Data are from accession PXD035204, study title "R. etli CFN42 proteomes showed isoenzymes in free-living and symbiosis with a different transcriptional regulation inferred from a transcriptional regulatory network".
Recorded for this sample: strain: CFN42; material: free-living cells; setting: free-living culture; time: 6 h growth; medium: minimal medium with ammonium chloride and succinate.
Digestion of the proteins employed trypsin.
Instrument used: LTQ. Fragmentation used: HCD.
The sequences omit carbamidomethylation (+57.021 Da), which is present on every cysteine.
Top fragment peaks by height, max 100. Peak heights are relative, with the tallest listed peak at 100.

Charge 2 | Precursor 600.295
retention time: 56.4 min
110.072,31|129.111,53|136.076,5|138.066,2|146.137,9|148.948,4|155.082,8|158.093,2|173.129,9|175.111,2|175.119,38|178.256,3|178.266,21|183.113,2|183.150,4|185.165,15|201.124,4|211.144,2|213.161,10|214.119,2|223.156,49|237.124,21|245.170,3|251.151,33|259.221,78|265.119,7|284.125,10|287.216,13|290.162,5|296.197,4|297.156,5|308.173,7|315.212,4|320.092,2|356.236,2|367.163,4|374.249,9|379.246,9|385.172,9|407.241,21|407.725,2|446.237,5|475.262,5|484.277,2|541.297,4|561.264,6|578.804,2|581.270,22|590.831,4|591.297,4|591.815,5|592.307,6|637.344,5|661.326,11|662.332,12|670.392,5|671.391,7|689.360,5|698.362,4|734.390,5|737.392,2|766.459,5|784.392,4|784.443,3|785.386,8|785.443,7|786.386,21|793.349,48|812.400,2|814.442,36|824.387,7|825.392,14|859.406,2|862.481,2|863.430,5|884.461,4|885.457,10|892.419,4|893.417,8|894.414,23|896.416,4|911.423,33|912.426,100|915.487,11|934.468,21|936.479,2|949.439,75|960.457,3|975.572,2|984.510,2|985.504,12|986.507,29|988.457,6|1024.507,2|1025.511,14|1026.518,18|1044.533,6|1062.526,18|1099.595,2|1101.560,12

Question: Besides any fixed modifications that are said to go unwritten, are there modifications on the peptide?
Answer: The answer is no.

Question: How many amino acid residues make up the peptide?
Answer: Residue count: 11.

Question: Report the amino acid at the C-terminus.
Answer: Arginine (R)

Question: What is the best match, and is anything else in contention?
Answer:
  HIGVPDGAYDR - 99%

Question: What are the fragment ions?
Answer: 110.072 [H immonium]; 136.076 [Y immonium]; 158.093 [y_1-17]; 175.119 [y_1]; 223.156 [a_2]; 251.151 [b_2]; 290.162 [b_3-18]; 308.173 [b_3]; 379.246 [a_4]; 407.241 [b_4]; 581.270 [y_5]; 793.349 [y_7]; 892.419 [y_8]; 949.439 [y_9]; 1062.526 [y_10]

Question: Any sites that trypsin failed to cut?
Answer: None.

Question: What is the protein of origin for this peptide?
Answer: Hydrolase, haloacid dehalogenase-like family protein (RHE_CH00830, Q2KBZ5), residues 69 to 79.